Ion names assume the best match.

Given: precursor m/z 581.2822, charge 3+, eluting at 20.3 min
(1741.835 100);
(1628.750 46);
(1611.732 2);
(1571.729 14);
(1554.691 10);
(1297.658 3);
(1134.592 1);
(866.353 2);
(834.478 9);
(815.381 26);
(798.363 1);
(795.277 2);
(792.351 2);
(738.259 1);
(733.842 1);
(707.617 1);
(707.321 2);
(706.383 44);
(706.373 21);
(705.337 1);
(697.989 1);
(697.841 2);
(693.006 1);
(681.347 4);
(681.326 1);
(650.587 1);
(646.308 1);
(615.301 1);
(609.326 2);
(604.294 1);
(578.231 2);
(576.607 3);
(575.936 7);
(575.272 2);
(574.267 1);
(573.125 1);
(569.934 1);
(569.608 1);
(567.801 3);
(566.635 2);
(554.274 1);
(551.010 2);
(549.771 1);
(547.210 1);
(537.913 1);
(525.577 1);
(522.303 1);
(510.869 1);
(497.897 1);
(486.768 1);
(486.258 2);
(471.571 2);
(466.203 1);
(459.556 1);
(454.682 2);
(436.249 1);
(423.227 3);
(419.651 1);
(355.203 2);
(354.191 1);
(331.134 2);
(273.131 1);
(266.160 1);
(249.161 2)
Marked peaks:
423.227,y3 +FTR
522.303,y4 +V
609.326,y5 +S
706.383,y6 +P
834.478,y7 +K
1134.592,y9 +YH
567.801,y9^2
1297.658,y10 +Y
1571.729,y12 +C(cam)N
1628.750,y13 +G
331.134,b3 +LGC(cam)
454.682,b7^2
733.842,b12^2
697.841,y11-NH3^2
1554.691,y12-NH3
1611.732,y13-NH3
575.272,precursor-H2O^3
1741.835,precursor
266.160,internal-HK
578.231,internal-NYYH
Peptide: LGC(cam)NYYHKPSVFTR (0.99)
Modifications: carbamidomethylation on C3; Elemental formula: C79H116N22O21S; Precursor error: -9.1 ppm; Explained intensity: 69%; Cleavages seen: 11 of 13; Protein's organism: Homo sapiens; Precursor neutral mass: 1740.825 Da

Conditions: The digest was prepared with trypsin.